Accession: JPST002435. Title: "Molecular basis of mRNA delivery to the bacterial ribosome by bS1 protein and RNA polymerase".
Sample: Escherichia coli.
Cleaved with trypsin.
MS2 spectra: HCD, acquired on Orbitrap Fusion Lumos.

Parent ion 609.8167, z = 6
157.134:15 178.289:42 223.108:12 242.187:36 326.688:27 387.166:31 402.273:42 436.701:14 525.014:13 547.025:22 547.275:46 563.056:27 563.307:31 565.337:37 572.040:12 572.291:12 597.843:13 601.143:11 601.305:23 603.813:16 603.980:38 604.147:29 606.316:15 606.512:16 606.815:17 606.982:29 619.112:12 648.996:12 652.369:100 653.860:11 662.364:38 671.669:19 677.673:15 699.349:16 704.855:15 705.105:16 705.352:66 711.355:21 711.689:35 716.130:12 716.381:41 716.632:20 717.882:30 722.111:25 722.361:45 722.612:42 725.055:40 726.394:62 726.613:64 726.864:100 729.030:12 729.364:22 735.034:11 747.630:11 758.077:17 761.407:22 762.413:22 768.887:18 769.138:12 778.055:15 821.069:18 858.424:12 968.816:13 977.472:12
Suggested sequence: KHNLPHNSLNFVFHGGSGSTAQEIKDSVSYGVVK [90%]
PTMs: none; Formula: C162H249N47O50; Calculated mass: 3652.8386 Da; Bonds covered: 9 of 33; Precursor neutral mass: 3652.857 Da; Stretches of unproven order: K1-S19, K25-V28, G31-K34
Peak assignments:
326.688: y6++
402.273: y4
565.337: y5
597.843: y11++
606.815: precursor-H2O^6
606.982: precursor-NH3^6
652.369: y6
662.364: y12++
677.673: b19+++
711.355: b20+++
711.689: b20+++ isotope
717.882: y13-NH3++
726.394: y13++
735.034: b21+++
858.424: b24+++